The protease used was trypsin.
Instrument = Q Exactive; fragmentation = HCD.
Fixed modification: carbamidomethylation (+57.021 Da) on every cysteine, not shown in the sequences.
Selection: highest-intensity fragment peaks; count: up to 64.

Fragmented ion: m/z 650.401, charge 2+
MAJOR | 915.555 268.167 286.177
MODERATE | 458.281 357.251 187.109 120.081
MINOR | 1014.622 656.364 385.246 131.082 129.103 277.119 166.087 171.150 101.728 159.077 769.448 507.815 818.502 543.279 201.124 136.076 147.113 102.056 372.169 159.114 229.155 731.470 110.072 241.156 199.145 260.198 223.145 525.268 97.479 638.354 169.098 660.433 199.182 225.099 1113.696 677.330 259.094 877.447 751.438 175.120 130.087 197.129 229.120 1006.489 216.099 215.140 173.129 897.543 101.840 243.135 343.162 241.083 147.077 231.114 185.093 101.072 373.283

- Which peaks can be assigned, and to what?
  - 147.113: y1+
- 260.198: y2+
- 373.283: y3+
- 660.433: y6+
- 731.470: y7+
- 818.502: y8+
- 915.555: y9+
- 458.281: y9++
- 1014.622: y10+
- 507.815: y10++
- 1113.696: y11+
- 187.109: b2+
- 286.177: b3+
- 385.246: b4+
- 129.103: y1-H2O+
- 130.087: y1-NH3+
- 897.543: y9-H2O+
- 169.098: b2-H2O+
- 268.167: b3-H2O+
- 159.114: a2+
- 357.251: a4+
- 131.082: internal SA-CO
- 159.077: internal SA
- 171.150: internal VV-CO
- 173.129: internal SL-CO
- 185.093: internal PS
- 197.129: internal VP
- 199.145: internal VV
- 201.124: internal SL
- 343.162: internal PSAS
- 543.279: internal PSASSL

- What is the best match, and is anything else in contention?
  VSVVPSASSLIIK
Probability correct: 0.99